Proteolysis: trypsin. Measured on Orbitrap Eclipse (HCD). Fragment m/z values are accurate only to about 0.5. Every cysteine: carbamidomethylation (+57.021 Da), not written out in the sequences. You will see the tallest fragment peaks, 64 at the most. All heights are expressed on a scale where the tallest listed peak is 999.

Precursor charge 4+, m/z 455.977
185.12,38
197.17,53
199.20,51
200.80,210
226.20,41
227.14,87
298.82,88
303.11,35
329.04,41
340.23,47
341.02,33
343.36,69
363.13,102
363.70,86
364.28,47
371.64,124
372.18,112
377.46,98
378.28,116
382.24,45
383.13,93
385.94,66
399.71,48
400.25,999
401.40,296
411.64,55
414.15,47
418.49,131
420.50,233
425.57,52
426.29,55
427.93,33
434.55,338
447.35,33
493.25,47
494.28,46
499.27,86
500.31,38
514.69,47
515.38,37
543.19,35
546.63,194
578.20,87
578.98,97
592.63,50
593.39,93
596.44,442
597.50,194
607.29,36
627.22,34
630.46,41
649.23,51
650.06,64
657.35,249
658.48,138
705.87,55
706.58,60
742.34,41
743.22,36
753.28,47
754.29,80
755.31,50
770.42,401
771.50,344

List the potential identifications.
SPPELIGVHCTHGFNR (confident)

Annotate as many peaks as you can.
b2 185.12, y4 493.25, y14+++ 546.63, y15+++ 578.98, b11++ 596.44, y5 630.46, y12++ 705.87, y13++ 770.42

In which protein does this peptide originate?
mRNA-capping enzyme (Rngtt, O55236), residues 117 to 132.

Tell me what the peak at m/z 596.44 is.
That peak, m/z 596.44, is b11++: the first 11 residues (SPPELIGVHCT), charge 2+.

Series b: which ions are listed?
b2 and b11.